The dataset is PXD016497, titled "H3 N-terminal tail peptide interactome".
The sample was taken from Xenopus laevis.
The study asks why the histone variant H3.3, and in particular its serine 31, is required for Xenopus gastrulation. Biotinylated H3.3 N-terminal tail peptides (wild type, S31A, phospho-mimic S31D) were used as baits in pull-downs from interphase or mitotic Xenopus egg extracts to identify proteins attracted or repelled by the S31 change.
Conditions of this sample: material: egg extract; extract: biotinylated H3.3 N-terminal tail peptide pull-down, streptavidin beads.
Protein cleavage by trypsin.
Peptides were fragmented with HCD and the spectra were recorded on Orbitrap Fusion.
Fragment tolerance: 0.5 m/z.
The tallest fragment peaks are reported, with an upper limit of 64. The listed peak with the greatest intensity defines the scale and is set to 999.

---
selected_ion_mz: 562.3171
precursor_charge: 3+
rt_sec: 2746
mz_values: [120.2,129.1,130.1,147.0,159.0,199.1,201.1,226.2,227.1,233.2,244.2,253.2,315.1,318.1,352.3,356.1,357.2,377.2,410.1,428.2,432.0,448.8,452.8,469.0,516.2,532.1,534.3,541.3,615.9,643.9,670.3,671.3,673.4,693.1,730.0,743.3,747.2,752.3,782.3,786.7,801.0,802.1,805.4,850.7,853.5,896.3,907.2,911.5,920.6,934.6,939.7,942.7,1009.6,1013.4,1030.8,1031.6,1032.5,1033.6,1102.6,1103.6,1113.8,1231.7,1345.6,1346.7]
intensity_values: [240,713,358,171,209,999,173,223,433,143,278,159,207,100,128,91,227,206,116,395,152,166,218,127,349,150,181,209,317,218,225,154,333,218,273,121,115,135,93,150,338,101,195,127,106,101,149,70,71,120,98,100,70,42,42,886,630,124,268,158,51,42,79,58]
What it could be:
* ILIDKAPEEISVTEK (99%)
Modified residues: none
Formula: C75H129N17O26
Precursor mass error: +0.0 ppm
Matched intensity: 49%
Bond coverage: 11 of 14
Species: Xenopus laevis
Precursor neutral mass: 1683.929 Da
Peaks accounted for: y1-H2O+ at 129.1, y1+ at 147.0, a2+ at 199.1, b2+ at 227.1, y3+ at 377.2, b8-H2O++ at 432.0, y9++ at 516.2, y11++ at 615.9, y12++ at 673.4, y13++ at 730.0, y14++ at 786.7, y7+ at 805.4, y8+ at 934.6, b9+ at 1009.6, y9-H2O+ at 1013.4, y9+ at 1031.6, y9+ isotope at 1032.5, y10+ at 1102.6, y10+ isotope at 1103.6, y12+ at 1345.6, y12+ isotope at 1346.7